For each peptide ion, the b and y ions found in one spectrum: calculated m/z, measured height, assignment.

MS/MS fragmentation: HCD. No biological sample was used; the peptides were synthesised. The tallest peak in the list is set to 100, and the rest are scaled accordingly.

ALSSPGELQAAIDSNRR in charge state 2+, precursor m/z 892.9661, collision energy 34
(175.119 90) [y_1]
(185.128 41) [b_2]
(272.160 18) [b_3]
(515.773 5) [y_9 2+]
(532.295 100) [y_4]
(572.315 46) [y_10 2+]
(636.836 5) [y_11 2+]
(642.309 8) [b_7]
(647.322 10) [y_5]
(713.873 74) [y_13 2+]
(755.393 10) [b_8]
(757.390 27) [y_14 2+]
(760.406 5) [y_6]
(800.906 28) [y_15 2+]
(857.448 11) [y_16 2+]
(883.452 7) [b_9]
(902.480 10) [y_8]
(954.489 8) [b_10]
(1030.539 7) [y_9]
(1253.637 12) [b_13]
(1426.740 6) [y_13]
(1610.813 11) [b_16]

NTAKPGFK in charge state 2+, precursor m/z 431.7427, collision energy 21
(147.113 16) [y_1]
(216.098 44) [b_2]
(287.135 7) [b_3]
(351.203 2) [y_3]
(374.721 44) [y_7 2+]
(415.230 4) [b_4]
(448.255 49) [y_4]
(569.304 4) [b_6]
(576.350 20) [y_5]
(647.388 100) [y_6]
(716.373 9) [b_7]
(748.435 13) [y_7]

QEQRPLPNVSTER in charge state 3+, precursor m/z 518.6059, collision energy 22
(175.119 4) [y_1]
(246.624 4) [y_4 2+]
(258.108 9) [b_2]
(296.158 7) [y_5 2+]
(376.706 16) [b_6 2+]
(401.706 100) [y_7 2+]
(405.209 20) [y_3]
(425.233 4) [b_7 2+]
(482.254 11) [b_8 2+]
(492.241 93) [y_4]
(506.775 9) [y_9 2+]
(531.788 11) [b_9 2+]
(584.825 13) [y_10 2+]
(591.310 29) [y_5]
(648.855 44) [y_11 2+]
(705.353 22) [y_6]
(713.376 16) [y_12 2+]
(752.405 18) [b_6]
(802.405 49) [y_7]

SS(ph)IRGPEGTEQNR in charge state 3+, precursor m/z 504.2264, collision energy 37
(175.119 36) [y_1]
(255.038 5) [b_2]
(289.162 27) [y_2]
(324.159 6) [y_5 2+]
(417.220 97) [y_3]
(494.228 3) [y_9 2+]
(546.263 100) [y_4]
(572.279 25) [y_10 2+]
(628.821 24) [y_11 2+]
(647.311 30) [y_5]
(704.332 83) [y_6]
(833.375 21) [y_7]
(930.428 6) [y_8]
(987.449 16) [y_9]